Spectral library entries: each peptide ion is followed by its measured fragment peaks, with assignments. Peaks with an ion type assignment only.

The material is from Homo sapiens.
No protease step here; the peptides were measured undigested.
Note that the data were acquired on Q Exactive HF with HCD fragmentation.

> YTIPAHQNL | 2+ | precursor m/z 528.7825
74.061 2 imm. T
84.046 6 imm. Q-NH3
86.098 100 imm. L/I
101.072 3 imm. Q
110.073 20 imm. H
132.103 11 y(1)
136.077 57 imm. Y
187.146 4 int TI-CO
197.130 7 int TI-H2O
215.141 5 int TI
229.121 3 y(2)-NH3
237.125 34 a(2)
247.110 39 b(2)-H2O
265.120 27 b(2)
306.159 12 int PAH
331.669 3 y(6)-NH3^2
337.165 2 int AHQ
340.183 5 y(6)^2
356.196 5 y(3)-H2O
360.195 10 b(3)-H2O
374.207 3 y(3)
419.245 2 int IPAH
434.218 12 int PAHQ
494.241 2 y(4)-NH3
511.266 16 y(4)
548.263 5 int PAHQN
582.306 3 y(5)
662.328 10 y(6)-NH3
679.358 41 y(6)
792.443 9 y(7)
893.497 2 y(8)
Probability: 99%

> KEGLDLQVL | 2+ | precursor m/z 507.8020
72.080 3 imm. V
84.046 19 imm. E-H2O
84.082 14 imm. K-NH3
86.098 100 imm. L/I
101.072 17 imm. Q
102.056 6 imm. E
132.103 49 y(1)
159.078 4 int EG-CO
187.073 4 int EG
201.125 9 int LD-CO
213.162 2 y(2)-H2O
229.121 6 int LD
231.172 20 y(2)
240.136 2 b(2)-H2O
242.152 4 int LQ
258.148 3 b(2)
286.142 3 int GLD
328.687 4 b(6)^2
341.223 2 y(3)-H2O
357.179 2 int DLQ
428.255 4 b(4)
525.271 4 b(5)-H2O
543.282 18 b(5)
638.356 2 b(6)-H2O
656.368 12 b(6)
766.418 4 b(7)-H2O
767.401 6 b(7)-NH3
784.427 24 b(7)
883.495 5 b(8)
Probability: 99%

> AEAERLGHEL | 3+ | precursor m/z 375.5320
84.046 36 imm. E-H2O
86.098 92 imm. L/I
102.056 92 imm. E
110.073 63 imm. H
132.103 27 y(1)
173.094 100 a(2)
201.089 32 b(2)
243.136 52 y(2)-H2O
261.146 5 y(2)
427.233 5 y(7)^2
453.747 12 y(8)-H2O^2
462.753 40 y(8)^2
518.271 12 y(9)-H2O^2
527.274 7 y(9)^2
Probability: 99%

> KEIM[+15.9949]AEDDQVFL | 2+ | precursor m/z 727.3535
101.072 9 imm. Q
101.109 3 a(1)
102.056 4 imm. E
120.082 100 imm. F
132.103 7 y(1)
201.089 7 int AE
219.151 4 int VF-CO
240.137 5 b(2)-H2O
244.095 3 int DQ
247.146 4 int VF
279.173 51 y(2)
371.232 4 b(3)
454.270 4 b(4)-CH4SO
474.707 6 b(8)^2
518.268 4 b(4)
588.269 4 b(10)^2
589.306 3 b(5)
718.353 7 b(6)
833.373 4 b(7)
948.409 6 b(8)
1012.462 3 b(9)-CH4SO
1076.466 24 b(9)
1111.539 8 b(10)-CH4SO
1112.529 3 b(10)-CH4SO M+1
1175.535 18 b(10)
Probability: 99%